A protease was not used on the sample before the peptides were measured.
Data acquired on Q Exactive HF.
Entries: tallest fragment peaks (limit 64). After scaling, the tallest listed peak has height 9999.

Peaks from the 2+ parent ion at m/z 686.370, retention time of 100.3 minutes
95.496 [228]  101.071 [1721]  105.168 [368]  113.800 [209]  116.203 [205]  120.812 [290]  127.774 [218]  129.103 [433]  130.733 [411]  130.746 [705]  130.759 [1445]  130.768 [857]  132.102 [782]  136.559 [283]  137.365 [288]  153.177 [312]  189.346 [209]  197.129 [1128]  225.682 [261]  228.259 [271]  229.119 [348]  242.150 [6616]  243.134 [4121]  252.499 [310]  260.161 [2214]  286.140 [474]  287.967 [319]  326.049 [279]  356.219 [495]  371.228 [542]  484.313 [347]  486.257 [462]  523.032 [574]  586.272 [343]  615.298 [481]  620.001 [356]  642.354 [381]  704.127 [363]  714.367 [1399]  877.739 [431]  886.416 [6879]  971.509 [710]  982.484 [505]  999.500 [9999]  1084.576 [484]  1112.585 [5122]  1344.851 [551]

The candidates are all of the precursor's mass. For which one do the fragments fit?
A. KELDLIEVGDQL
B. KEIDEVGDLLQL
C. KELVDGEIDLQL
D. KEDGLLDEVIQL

B (KEIDEVGDLLQL). Matched ions (b and y): 5 for A, 9 for B, 6 for C and 4 for D.

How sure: 99%
Explained peaks:
  101.071 immonium Q
  132.102 y1
  229.119 internal ID
  242.150 y2-H2O
  243.134 y2-NH3
  260.161 y2
  286.140 internal EVG
  356.219 y3-NH3
  371.228 b3
  486.257 b4
  615.298 b5
  714.367 b6
  886.416 b8
  971.509 a9
  999.500 b9
  1112.585 b10